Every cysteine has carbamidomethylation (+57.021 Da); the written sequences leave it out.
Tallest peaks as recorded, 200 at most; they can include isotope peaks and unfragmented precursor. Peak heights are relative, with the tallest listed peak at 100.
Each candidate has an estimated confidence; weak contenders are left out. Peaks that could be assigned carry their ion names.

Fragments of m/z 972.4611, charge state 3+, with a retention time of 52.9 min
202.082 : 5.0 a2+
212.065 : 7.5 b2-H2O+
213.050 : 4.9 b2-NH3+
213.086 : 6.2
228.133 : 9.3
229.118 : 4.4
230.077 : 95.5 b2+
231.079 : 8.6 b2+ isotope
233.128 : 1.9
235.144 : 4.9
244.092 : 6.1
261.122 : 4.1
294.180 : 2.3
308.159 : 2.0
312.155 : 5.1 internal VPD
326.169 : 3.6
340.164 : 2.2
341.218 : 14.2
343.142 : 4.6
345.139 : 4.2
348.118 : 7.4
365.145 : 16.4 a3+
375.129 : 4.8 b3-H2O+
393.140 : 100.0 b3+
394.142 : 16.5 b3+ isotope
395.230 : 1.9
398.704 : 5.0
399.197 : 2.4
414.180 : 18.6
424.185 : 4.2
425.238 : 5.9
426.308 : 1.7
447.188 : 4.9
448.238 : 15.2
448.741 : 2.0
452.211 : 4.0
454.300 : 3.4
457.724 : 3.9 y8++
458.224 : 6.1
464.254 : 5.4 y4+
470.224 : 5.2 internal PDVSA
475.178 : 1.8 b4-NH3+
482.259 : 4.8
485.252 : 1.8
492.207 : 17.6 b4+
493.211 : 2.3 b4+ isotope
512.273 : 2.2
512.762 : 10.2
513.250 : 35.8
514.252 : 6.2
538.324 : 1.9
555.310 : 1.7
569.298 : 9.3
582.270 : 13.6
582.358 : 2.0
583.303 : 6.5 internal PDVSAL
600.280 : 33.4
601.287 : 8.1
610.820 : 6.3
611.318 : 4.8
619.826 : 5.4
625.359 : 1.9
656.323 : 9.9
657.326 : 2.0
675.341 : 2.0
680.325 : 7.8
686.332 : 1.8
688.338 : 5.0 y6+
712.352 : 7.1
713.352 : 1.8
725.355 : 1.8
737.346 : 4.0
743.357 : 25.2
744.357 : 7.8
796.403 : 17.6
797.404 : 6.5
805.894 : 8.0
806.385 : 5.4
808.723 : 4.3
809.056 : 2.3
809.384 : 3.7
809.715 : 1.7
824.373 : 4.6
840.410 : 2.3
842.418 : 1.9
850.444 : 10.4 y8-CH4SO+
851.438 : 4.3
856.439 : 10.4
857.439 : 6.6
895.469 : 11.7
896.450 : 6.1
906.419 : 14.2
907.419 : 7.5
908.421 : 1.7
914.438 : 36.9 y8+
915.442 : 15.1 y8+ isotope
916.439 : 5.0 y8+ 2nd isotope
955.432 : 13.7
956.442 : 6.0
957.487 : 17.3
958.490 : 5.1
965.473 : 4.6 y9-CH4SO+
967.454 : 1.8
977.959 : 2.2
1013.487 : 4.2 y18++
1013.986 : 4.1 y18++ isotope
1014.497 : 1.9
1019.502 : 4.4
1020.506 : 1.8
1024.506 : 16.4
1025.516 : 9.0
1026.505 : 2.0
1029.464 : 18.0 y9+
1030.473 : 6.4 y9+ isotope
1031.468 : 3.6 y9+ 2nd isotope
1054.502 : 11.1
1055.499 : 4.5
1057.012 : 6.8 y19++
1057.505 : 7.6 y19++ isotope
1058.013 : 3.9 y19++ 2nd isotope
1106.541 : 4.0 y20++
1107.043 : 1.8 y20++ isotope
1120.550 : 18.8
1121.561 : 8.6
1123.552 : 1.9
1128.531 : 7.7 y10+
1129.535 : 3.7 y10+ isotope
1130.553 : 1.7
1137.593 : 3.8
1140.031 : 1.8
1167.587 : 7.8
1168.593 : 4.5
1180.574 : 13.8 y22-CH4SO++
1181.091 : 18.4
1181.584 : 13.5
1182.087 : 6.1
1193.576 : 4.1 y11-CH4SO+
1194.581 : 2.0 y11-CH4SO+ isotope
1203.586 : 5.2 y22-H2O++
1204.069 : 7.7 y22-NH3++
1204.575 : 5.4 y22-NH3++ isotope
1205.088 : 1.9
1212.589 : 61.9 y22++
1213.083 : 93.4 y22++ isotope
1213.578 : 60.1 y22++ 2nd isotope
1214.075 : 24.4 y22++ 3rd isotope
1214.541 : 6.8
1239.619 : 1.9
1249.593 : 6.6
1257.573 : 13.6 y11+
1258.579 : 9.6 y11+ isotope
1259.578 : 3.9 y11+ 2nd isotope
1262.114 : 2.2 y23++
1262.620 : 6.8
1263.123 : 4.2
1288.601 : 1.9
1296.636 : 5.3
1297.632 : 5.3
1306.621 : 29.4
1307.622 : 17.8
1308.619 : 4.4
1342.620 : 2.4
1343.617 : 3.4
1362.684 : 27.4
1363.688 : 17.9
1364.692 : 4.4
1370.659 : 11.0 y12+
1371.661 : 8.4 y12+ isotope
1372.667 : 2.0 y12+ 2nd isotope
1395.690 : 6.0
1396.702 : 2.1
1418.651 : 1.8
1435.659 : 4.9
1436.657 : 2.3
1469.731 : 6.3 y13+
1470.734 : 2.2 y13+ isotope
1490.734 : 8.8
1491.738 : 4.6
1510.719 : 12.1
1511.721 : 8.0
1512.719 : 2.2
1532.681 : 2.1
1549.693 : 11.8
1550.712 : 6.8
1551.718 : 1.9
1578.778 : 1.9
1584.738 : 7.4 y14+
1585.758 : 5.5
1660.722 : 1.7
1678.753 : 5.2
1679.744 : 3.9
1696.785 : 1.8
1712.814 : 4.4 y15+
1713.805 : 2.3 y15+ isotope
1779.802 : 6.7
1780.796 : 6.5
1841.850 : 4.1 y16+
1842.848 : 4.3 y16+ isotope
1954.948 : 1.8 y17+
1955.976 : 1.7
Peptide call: DNYVPDVSALEQDVIEVDPESHGM[Oxidation]LK, probability 99%
Modifications: oxidation on M24
Calculated monoisotopic mass: 2914.3542 Da
Explained intensity: 47%
Bond coverage: 18 of 25
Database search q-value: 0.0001
Protein match: Small ribosomal subunit protein eS17 (NEZAVI_LOCUS11245, A0A9P0HI93)
Protein positions: 82-107
Organism: Nezara viridula
Precursor neutral mass: 2914.361 Da
Order not fixed by the main ion series: D1-N2, P5-D6, P19-E20, S21-H22, G23-K26

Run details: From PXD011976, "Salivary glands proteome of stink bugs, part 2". In terms of species, the sample is from Nezara viridula. Recorded for this sample: material: salivary glands; sex and stage: mature female; extract: soluble protein extract, trypsin digest. Enzyme used for proteolysis: trypsin. Run on Q Exactive Plus.